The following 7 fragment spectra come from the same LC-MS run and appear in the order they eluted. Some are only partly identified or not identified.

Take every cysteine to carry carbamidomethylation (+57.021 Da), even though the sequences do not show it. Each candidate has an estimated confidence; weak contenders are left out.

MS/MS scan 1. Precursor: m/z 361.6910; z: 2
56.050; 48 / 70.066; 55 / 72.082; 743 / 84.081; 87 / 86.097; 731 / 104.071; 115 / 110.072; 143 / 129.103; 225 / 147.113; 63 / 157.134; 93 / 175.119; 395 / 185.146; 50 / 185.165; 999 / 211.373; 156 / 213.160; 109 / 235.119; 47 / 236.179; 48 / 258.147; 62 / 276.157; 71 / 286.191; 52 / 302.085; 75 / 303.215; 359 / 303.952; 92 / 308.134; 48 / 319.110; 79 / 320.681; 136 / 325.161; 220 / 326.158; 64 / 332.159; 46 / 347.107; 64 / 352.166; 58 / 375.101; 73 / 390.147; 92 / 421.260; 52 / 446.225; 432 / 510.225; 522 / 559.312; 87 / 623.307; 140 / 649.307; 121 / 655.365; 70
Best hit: unassigned

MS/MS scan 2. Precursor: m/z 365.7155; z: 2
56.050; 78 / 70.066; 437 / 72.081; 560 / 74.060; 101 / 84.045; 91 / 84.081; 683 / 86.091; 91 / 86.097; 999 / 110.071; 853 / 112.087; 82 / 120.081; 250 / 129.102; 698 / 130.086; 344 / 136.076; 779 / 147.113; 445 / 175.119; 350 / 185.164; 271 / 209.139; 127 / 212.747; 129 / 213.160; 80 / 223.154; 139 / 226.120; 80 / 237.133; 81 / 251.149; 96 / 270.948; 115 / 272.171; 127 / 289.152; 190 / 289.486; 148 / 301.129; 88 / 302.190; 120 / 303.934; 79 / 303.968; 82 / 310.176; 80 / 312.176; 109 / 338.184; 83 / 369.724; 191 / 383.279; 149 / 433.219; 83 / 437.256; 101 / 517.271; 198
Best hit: KGPPGFK
Match probability: 30%
Peak identities: 147.113 (y(1)), 437.256 (b(5)), 129.102 (y(1)-H2O), 130.086 (y(1)-NH3), 70.066 (immonium P), 84.081 (immonium K-NH3), 120.081 (immonium F)

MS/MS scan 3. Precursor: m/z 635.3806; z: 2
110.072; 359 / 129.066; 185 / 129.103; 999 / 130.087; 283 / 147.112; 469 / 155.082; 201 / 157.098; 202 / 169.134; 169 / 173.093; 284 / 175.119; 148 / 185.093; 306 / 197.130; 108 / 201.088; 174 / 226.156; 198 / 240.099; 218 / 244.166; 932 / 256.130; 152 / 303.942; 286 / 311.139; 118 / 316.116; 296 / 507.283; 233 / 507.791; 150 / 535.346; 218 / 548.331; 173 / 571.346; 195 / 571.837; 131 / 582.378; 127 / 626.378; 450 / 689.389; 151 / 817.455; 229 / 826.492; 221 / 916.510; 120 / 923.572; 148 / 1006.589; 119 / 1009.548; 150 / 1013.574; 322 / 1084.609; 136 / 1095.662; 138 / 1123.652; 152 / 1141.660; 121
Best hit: no peptide assigned

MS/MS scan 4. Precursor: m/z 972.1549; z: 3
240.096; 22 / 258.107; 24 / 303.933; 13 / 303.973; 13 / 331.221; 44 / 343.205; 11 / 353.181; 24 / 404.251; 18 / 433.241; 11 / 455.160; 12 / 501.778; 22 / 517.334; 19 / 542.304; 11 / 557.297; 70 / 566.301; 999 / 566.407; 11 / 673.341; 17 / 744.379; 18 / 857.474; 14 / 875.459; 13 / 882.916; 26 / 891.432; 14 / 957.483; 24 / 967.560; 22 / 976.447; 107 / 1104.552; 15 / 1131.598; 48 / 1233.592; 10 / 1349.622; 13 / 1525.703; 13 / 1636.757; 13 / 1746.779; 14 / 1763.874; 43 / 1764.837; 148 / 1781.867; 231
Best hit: unidentified

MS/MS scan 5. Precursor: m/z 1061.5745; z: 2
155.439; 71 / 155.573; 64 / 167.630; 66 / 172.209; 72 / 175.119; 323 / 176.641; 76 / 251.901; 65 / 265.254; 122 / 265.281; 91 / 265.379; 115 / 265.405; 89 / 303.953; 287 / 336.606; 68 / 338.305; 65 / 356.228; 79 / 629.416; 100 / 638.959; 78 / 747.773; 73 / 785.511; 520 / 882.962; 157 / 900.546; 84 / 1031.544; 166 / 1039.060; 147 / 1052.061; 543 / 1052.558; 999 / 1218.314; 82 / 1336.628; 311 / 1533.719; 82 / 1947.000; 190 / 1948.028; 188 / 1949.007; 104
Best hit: no confident match

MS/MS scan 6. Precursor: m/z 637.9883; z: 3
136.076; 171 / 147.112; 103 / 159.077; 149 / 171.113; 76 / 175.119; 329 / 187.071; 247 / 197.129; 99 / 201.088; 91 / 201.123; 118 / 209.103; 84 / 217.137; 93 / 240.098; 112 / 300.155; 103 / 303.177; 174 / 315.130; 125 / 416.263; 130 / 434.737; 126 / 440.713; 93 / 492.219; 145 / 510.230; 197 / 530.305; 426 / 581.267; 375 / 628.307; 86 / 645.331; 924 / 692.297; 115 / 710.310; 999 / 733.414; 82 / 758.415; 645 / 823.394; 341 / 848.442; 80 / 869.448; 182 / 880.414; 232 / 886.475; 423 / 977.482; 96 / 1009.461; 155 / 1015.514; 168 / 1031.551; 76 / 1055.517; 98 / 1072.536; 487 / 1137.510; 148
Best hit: none found

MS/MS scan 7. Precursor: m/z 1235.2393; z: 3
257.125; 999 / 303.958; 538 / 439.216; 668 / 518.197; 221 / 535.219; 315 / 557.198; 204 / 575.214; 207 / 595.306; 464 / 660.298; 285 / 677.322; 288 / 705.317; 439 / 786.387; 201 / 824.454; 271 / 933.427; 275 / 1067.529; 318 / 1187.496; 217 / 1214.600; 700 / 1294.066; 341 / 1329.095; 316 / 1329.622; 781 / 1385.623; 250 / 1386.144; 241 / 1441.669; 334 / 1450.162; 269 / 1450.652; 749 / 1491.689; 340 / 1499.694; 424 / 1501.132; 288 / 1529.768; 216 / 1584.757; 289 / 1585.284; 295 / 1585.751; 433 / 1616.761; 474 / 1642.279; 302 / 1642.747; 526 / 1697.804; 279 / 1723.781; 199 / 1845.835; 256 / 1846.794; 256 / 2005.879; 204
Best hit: unidentified

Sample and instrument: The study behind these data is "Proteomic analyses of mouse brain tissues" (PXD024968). Sample origin: Mus musculus. The digesting enzyme was trypsin. Precursors were fragmented using HCD; instrument: Q Exactive HF.